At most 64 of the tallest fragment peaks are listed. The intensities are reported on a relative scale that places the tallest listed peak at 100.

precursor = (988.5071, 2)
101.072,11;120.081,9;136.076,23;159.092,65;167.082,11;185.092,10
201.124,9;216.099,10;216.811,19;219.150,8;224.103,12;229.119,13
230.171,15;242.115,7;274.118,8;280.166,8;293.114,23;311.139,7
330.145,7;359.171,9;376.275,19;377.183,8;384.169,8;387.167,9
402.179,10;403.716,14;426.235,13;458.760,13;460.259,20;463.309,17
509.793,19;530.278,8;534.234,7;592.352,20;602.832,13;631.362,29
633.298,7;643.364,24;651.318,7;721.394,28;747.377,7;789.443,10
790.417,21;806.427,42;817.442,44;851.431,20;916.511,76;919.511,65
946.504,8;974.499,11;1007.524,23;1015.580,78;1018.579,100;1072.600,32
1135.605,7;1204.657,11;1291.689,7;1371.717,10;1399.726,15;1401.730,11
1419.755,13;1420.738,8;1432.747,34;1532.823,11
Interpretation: (+229.16)-ATTQWVVGPSYFVEY
P(correct): 80%
Alternatives: something else (prob. 20%)
Measured neutral mass: 1975.000 Da
Peak labels: 101.072 imm Q; 120.081 imm F; 136.076 imm Y; 159.092 imm W; 224.103 int(GPS-H2O); 230.171 whole tag; 242.115 int(GPS); 293.114 y2-H2O; 631.362 b4; 789.443 a5; 817.442 b5; 916.511 b6; 1015.580 b7; 1072.600 b8; 1401.730 b11-H2O; 1419.755 b11

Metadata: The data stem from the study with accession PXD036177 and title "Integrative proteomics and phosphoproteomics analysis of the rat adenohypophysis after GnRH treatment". Sample from Rattus norvegicus. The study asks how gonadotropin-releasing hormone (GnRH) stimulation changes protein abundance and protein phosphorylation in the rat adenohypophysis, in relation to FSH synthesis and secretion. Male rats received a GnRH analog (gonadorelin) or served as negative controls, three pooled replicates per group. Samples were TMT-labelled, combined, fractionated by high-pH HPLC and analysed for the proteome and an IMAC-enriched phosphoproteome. The sample: material: adenohypophysis; multiplexed conditions: negative control and GnRH (gonadorelin) treated. The peptides come from proteins digested with trypsin. Spectra were acquired by HCD fragmentation; the instrument was Q Exactive HF.